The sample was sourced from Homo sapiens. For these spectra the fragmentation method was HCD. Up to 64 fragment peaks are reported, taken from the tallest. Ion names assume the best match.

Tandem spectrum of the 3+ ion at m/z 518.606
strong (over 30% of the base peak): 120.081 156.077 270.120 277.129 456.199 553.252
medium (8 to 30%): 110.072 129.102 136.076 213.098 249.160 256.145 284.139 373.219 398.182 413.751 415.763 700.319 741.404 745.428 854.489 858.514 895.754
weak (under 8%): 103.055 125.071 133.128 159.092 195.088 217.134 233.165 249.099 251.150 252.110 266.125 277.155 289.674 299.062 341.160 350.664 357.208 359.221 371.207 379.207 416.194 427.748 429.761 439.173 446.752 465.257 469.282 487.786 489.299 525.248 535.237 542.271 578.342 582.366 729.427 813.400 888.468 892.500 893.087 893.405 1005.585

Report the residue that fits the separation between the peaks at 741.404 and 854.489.
Observed difference: 113.085. Matching residue: leucine or isoleucine (L/I). Residue mass: 113.084.

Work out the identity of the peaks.
156.077 [y1 +H], 213.098 [y2 +G], 270.120 [y3 +G], 456.199 [y4 +W], 553.252 [y5 +P], 277.129 [y5(2+)], 700.319 [y6 +F], 350.664 [y6(2+)], 813.400 [y7 +I], 465.257 [b4], 578.342 [b5 +L], 289.674 [b5(2+)], 741.404 [b6 +Y], 371.207 [b6(2+)], 854.489 [b7 +I], 427.748 [b7(2+)], 195.088 [y2-H2O], 252.110 [y3-H2O], 249.160 [internal LY-CO], 251.150 [internal HL], 256.145 [internal PW-CO], 266.125 [internal QH], 277.155 [internal LY], 284.139 [internal PW], 341.160 [internal PWG], 379.207 [internal QHL], 398.182 [internal PWGG], 542.271 [internal QHLY], 110.072 [imm. H], 120.081 [imm. F], 136.076 [imm. Y], 159.092 [imm. W]

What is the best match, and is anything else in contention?
AKQHLYIFPWGGH
Estimated confidence: 99%
Other contenders: none found

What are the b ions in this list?
b4, b5, b6 and b7.